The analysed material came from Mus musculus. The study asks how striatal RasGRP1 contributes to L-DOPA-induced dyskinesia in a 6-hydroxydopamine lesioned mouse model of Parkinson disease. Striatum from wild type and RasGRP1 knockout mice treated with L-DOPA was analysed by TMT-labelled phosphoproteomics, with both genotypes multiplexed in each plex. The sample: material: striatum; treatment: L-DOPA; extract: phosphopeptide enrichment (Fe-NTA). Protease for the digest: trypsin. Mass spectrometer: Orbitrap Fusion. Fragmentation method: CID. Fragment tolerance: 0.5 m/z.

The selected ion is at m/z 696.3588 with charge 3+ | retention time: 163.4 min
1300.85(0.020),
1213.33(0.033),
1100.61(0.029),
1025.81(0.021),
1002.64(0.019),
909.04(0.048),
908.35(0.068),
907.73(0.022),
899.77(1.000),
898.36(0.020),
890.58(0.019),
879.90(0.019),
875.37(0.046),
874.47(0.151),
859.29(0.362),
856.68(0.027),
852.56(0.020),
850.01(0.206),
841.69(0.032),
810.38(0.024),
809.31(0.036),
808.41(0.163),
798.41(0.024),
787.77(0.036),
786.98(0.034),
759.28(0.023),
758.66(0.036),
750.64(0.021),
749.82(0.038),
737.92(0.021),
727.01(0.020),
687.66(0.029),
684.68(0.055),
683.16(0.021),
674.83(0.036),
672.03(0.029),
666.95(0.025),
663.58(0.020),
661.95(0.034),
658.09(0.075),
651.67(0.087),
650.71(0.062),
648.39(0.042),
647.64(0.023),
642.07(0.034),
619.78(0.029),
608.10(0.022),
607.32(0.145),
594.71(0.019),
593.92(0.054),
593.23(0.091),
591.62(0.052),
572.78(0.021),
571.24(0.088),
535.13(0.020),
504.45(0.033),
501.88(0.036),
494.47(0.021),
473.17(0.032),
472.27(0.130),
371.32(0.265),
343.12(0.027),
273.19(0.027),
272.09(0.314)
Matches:
- [TMT6plex]-ITFT[Phospho]PSSGISSEVTVPR (0.75)
- [TMT6plex]-ITFTPS[Phospho]SGISSEVTVPR (0.10)
- [TMT6plex]-ITFTPSS[Phospho]GISSEVTVPR (0.10)
The doubt is over which residue is modified.
Protein match: Tenascin-R (Tnr, Q8BYI9); Protein positions: 718-734; Taxon: Mus musculus
Peak labels (first sequence): y2 = 272.09 | y3 = 371.32 | y4 = 472.27 | y5 = 571.24 | y8 = 874.47 | y9 2+ = 494.47 | b1 = 343.12 | b8 = 1100.61 | b9 2+ = 607.32 | b13 2+ = 808.41 | b14 2+ = 859.29 | b8-H3PO4 = 1002.64 | b8-H3PO4 2+ = 501.88 | b14-H2O 2+ = 850.01 | b15-H2O 2+ = 899.77 | y4 13C = 473.17 | y8 13C = 875.37